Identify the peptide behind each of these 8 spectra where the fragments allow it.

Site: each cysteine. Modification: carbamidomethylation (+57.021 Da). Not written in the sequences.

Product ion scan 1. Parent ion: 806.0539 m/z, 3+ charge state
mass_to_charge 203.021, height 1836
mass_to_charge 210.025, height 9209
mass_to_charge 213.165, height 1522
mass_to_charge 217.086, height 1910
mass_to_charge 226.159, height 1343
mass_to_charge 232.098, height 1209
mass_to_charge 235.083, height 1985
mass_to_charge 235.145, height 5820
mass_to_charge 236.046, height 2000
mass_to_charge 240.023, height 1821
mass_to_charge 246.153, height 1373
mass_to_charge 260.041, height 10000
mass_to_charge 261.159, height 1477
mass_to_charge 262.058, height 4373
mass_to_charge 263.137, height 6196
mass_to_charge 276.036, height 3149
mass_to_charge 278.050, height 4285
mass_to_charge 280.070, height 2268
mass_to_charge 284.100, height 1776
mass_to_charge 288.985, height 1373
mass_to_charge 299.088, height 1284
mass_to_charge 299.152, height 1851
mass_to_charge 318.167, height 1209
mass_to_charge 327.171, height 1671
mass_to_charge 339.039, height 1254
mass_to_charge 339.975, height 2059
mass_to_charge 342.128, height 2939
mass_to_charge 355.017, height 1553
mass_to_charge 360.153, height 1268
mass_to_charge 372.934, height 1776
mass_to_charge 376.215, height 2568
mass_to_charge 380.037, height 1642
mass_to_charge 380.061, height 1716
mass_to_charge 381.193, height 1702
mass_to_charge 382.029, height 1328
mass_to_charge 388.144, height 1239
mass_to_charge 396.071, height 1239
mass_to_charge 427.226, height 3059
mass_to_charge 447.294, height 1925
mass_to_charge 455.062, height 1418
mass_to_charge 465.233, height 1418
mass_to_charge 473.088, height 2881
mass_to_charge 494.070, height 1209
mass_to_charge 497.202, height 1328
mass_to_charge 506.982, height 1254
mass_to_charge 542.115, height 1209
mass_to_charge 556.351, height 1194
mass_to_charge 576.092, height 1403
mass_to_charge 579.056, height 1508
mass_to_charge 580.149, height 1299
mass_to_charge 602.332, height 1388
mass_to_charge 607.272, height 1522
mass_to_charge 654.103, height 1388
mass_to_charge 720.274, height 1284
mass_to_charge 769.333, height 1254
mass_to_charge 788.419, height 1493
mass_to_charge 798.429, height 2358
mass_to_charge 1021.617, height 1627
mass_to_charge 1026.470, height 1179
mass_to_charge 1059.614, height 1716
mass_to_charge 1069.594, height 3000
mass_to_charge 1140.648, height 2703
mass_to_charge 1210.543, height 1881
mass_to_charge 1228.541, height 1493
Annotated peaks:
mz,ion
261.159,y2 +NK
Best match: SSISYQWKNPSELEFDPFNK (60%)
Observed mass: 2415.140 Da

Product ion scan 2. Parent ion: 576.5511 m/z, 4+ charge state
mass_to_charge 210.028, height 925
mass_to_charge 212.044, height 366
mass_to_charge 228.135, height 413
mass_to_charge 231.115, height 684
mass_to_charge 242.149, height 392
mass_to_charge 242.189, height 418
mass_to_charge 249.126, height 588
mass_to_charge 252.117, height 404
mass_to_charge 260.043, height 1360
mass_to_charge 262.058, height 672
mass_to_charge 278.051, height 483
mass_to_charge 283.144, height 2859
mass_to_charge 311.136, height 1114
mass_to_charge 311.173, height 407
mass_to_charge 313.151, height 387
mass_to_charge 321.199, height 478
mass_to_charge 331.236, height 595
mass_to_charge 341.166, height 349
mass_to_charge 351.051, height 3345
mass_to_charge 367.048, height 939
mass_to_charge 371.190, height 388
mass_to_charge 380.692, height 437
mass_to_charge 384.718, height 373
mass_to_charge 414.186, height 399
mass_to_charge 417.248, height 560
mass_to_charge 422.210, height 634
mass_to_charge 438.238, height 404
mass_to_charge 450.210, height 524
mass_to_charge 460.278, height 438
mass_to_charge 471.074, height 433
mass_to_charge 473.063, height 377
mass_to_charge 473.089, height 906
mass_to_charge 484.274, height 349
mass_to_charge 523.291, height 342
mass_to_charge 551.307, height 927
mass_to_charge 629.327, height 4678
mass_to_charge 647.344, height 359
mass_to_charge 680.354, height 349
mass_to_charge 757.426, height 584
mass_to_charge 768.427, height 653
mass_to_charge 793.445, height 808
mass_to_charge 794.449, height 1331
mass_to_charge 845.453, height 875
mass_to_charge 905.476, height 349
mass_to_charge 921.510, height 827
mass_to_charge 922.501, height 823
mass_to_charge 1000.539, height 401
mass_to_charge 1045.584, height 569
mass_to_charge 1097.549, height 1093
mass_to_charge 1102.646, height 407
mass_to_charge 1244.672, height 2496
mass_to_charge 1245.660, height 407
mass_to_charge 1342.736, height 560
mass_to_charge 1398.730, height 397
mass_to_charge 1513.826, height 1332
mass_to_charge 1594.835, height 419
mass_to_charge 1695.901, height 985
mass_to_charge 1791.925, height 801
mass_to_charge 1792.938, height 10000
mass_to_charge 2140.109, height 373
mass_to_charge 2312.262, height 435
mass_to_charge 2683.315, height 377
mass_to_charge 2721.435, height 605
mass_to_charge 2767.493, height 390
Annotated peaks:
mz,ion
417.248,y3 +LER
629.327,y5 +PD
757.426,y6 +K
1244.672,y10
1594.835,y13 +NHV
1695.901,y14 +T
1792.938,y15 +P
2140.109,y18 +FTV
311.136,b2 +YF
283.144,a2
231.115,internal FT-18
242.189,internal IK
249.126,internal FT
311.173,internal VPN
313.151,internal PTN
450.210,internal PTNH
Best match: YFTVPTNHVPNYIKPDLER (99%)
PTMs: none
Formula: C107H159N27O30
Calculated mass: 2302.1746 Da
Observed mass: 2302.175 Da

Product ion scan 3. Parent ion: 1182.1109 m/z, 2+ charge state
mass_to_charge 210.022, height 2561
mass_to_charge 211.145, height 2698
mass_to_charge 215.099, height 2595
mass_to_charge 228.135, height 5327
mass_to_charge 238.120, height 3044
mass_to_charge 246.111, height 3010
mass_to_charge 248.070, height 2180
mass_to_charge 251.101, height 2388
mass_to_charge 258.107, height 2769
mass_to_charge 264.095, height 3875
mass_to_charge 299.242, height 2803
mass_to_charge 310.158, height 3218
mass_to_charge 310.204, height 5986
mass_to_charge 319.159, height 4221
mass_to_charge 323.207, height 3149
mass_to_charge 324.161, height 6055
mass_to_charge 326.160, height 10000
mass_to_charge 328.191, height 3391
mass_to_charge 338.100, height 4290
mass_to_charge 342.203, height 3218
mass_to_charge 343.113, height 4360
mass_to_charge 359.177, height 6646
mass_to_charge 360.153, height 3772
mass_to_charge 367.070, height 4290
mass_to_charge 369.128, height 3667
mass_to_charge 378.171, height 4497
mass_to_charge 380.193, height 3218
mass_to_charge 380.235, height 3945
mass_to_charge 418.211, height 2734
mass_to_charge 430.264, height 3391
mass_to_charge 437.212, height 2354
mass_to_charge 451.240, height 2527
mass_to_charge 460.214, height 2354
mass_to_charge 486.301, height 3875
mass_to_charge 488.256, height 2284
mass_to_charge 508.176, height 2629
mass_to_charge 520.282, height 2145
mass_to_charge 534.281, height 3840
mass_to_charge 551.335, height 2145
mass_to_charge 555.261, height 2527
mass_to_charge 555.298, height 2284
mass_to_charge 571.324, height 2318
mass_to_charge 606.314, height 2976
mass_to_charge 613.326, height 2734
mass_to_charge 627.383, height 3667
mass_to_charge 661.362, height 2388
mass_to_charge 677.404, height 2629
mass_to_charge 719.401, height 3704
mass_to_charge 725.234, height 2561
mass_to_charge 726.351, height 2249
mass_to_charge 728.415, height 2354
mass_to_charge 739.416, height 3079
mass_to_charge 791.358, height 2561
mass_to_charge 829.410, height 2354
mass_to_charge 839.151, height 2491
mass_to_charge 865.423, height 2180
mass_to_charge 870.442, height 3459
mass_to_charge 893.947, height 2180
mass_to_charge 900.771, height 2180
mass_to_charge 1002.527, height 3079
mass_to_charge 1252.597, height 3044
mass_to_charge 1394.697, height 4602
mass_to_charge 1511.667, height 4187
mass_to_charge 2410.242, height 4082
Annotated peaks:
mz,ion
606.314,y6
719.401,y7 +I
1252.597,y12
228.135,b2 +NI
359.177,b3 +M
555.298,b5 +PV
739.416,b7 +LA
1394.697,b13
Best match: NIMPVLALVCGPESYISSISGR (90%)
PTMs: only the fixed ones
Formula: C103H171N27O32S2
Calculated mass: 2362.2025 Da
Observed mass: 2362.207 Da

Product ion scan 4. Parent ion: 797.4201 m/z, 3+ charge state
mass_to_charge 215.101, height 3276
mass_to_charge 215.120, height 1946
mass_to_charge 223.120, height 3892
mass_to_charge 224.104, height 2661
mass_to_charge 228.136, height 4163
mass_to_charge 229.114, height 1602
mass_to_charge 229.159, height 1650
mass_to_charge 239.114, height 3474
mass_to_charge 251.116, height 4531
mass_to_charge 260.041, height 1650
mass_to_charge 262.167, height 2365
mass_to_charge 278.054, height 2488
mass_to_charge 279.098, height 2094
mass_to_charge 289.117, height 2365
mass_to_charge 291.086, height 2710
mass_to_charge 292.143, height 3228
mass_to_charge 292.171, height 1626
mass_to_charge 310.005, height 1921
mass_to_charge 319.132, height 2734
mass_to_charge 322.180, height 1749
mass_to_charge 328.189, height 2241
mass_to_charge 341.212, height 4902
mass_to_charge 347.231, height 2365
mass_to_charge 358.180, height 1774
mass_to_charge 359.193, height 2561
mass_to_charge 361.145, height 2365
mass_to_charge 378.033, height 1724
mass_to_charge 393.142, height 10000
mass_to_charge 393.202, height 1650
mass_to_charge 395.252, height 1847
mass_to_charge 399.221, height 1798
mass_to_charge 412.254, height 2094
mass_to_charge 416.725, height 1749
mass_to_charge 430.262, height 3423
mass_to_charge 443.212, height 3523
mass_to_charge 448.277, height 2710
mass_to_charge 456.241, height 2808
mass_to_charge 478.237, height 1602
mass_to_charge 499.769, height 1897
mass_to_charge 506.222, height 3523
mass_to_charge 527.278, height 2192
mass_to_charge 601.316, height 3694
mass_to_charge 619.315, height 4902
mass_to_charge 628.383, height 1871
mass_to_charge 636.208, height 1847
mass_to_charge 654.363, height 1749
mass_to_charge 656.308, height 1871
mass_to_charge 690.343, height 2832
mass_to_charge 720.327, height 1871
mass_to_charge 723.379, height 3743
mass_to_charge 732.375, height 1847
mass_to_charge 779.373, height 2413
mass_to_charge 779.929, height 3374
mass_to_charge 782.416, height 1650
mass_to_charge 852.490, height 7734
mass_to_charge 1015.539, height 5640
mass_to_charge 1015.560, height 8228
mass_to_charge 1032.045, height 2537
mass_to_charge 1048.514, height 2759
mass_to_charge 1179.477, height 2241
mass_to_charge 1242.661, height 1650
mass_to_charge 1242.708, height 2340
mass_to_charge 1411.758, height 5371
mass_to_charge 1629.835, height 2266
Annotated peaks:
mz,ion
347.231,y3 +LSK
448.277,y4 +T
852.490,y8
1015.560,y9 +Y
1242.661,y11 +NI
1032.045,y18^2
215.101,b2 +DV
328.189,b3 +L
443.212,b4 +D
720.327,b6 +YN
430.262,y4-18
499.769,y9-17^2
292.143,internal PGH
393.142,internal DYN
412.254,internal NLLA
506.222,internal LDYN
Best match: DVLDYNLLAMNIYPGHITLSK (90%)
PTMs: none
Formula: C109H172N26O32S
Calculated mass: 2389.2352 Da
Observed mass: 2389.238 Da

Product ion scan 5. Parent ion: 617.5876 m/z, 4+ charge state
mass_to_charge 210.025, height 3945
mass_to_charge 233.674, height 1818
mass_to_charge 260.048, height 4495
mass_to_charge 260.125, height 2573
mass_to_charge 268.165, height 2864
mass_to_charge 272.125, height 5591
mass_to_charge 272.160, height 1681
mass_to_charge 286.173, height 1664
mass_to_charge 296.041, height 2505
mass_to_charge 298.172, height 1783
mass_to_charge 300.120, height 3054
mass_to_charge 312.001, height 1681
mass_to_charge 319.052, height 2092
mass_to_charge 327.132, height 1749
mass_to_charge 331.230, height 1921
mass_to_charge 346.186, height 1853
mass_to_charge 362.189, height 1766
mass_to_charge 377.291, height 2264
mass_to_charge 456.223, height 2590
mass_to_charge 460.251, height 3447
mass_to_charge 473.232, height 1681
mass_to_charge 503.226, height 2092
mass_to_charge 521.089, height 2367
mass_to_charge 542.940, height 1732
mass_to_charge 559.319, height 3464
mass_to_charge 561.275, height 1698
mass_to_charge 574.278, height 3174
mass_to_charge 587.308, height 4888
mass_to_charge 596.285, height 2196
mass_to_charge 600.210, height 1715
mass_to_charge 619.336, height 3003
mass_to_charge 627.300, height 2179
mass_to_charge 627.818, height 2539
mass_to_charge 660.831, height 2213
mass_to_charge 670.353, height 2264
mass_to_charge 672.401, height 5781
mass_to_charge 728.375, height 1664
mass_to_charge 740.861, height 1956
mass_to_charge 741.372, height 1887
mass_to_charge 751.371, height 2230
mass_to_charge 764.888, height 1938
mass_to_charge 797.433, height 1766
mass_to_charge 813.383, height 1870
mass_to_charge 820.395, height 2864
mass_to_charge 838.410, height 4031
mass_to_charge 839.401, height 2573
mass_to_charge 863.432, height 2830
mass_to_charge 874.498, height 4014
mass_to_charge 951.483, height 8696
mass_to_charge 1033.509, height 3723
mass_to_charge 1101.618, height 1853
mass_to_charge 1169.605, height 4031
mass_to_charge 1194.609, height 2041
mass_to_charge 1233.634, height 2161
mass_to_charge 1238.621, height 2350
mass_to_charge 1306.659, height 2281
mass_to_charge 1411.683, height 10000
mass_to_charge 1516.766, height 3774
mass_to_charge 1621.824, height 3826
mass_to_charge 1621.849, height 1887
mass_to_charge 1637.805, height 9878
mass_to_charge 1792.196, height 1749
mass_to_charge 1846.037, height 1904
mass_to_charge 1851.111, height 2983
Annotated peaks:
mz,ion
460.251,y4
559.319,y5 +V
672.401,y6 +L
874.498,y8 +TT
1101.618,y10 +NL
272.125,b3 +AAE
797.433,b15^2
Best match: AAEVGRPQSQQTINLTTLVVGER (90%)
PTMs: none
Formula: C104H179N33O36
Calculated mass: 2466.3190 Da
Observed mass: 2466.321 Da

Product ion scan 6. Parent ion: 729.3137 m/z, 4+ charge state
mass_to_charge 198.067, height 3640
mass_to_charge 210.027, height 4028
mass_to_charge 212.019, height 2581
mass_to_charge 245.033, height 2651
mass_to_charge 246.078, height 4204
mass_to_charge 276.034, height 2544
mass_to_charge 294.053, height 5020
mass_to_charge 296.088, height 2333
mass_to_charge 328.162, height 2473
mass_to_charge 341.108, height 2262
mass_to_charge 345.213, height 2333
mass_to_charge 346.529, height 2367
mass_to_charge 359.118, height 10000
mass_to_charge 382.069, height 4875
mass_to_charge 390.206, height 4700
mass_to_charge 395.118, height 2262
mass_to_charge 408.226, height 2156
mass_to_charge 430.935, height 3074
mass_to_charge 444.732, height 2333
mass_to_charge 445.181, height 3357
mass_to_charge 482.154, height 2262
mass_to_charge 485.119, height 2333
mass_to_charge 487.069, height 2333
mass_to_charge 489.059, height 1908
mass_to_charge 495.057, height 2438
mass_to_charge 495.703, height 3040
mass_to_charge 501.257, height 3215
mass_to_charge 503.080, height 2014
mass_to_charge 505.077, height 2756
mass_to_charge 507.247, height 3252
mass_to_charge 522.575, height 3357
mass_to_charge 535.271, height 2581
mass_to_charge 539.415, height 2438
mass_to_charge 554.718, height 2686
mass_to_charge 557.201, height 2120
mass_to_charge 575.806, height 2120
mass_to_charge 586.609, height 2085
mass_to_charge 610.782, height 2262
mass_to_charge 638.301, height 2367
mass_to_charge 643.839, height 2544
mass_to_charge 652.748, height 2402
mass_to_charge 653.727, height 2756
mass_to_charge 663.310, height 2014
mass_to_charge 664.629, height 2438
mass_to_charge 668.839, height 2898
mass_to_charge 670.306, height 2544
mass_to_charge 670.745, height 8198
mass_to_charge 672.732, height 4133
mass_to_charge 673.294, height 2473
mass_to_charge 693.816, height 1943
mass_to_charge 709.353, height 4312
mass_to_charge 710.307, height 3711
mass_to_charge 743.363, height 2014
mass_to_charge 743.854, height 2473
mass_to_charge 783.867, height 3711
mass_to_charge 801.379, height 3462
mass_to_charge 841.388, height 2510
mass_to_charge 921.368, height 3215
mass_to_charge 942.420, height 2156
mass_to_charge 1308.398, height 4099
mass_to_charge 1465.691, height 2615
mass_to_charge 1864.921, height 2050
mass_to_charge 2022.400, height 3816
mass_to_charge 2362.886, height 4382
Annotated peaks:
mz,ion
507.247,y5
1465.691,y14
783.867,y15^2 +T
359.118,b3 +DEN
341.108,b3-18
Best match: DENISSENSEENTSDKTLDNNAGSSEK (60%)
Observed mass: 2913.226 Da

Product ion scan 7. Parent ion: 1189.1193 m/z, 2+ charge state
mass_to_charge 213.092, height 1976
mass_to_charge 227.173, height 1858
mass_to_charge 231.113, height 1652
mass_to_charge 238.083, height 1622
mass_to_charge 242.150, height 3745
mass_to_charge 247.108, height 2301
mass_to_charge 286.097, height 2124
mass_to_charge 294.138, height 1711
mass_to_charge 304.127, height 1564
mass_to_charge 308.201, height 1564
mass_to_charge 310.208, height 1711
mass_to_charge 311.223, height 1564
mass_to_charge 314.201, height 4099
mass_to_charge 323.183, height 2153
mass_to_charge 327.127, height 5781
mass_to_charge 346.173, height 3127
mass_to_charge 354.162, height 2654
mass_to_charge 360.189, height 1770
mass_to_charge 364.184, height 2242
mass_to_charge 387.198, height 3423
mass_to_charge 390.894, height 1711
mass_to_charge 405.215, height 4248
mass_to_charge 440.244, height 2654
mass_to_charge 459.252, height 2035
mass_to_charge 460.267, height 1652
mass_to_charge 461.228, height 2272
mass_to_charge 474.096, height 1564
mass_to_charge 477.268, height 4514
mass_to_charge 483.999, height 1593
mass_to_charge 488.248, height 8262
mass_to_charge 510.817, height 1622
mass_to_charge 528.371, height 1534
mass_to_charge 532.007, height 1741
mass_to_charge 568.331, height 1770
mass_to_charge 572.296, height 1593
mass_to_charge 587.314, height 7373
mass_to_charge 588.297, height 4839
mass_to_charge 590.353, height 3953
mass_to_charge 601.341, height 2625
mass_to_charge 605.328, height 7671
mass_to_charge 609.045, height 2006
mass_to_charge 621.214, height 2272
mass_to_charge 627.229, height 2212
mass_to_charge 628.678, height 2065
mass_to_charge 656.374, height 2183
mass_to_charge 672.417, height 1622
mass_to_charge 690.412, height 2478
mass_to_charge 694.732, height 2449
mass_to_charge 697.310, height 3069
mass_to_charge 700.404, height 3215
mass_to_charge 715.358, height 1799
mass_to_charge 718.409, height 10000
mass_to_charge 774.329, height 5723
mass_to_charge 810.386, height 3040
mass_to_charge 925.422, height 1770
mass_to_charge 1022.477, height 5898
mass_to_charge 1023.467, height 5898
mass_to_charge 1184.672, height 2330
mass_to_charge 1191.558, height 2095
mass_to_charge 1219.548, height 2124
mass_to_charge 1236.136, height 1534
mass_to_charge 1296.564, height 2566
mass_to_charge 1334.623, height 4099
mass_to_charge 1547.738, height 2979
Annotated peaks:
mz,ion
697.310,y6
810.386,y7 +L
925.422,y8 +D
1022.477,y9 +P
242.150,b2 +QL
405.215,b3 +Y
605.328,b5 +TV
718.409,b6 +L
364.184,y3-17
1219.548,y11-17
387.198,b3-18
488.248,b4-18
587.314,b5-18
588.297,b5-17
700.404,b6-18
690.412,a6
327.127,internal NPD
477.268,internal LYTV
Best match: QLYTVLIVNPDVPDLSNDSFK (90%)
PTMs: none
Formula: C108H169N25O35
Calculated mass: 2376.2213 Da
Observed mass: 2376.224 Da

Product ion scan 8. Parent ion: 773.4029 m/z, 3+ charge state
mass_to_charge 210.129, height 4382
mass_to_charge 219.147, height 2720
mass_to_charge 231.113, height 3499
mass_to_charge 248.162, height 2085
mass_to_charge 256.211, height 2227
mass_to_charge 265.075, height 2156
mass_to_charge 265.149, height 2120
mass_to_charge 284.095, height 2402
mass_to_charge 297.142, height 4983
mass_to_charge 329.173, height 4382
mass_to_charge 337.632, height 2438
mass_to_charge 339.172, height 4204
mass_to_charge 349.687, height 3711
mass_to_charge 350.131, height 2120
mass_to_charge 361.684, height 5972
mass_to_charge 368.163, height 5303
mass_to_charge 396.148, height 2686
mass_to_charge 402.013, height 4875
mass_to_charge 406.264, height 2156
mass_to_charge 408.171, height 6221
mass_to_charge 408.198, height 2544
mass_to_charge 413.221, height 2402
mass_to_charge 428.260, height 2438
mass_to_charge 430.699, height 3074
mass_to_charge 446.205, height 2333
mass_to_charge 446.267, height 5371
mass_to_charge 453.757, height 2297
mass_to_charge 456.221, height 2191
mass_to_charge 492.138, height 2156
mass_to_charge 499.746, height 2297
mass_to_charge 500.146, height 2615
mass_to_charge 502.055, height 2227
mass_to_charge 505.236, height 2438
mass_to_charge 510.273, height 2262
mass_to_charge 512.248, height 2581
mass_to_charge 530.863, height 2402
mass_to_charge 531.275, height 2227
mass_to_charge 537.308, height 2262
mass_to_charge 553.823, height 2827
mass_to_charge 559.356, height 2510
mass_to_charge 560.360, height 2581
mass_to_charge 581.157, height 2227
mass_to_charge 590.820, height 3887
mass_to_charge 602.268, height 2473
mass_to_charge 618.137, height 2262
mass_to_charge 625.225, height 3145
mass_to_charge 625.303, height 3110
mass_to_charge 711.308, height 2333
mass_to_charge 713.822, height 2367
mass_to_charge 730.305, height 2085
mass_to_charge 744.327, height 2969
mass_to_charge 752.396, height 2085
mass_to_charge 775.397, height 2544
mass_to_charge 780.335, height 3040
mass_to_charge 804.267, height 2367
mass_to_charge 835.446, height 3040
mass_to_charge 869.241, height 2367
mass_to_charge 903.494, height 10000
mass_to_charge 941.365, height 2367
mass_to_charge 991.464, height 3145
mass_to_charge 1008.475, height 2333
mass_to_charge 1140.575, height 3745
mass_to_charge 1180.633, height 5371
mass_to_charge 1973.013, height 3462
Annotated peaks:
mz,ion
446.267,y4
559.356,y5 +L
903.494,y8 +NET
711.308,b6
428.260,y4-18
1008.475,b9-18
219.147,a2
Best match: VFSDFDTTLIYLNETLGTRL (60%)
Observed mass: 2317.187 Da

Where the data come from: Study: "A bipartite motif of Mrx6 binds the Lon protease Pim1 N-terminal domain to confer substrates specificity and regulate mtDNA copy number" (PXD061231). Sample source (organism): Saccharomyces cerevisiae. The proteins were cleaved with trypsin. Instrument for these spectra: impact II. Peaks come from MaxQuant's processed lists, in which most multiply charged fragments are given as 1+.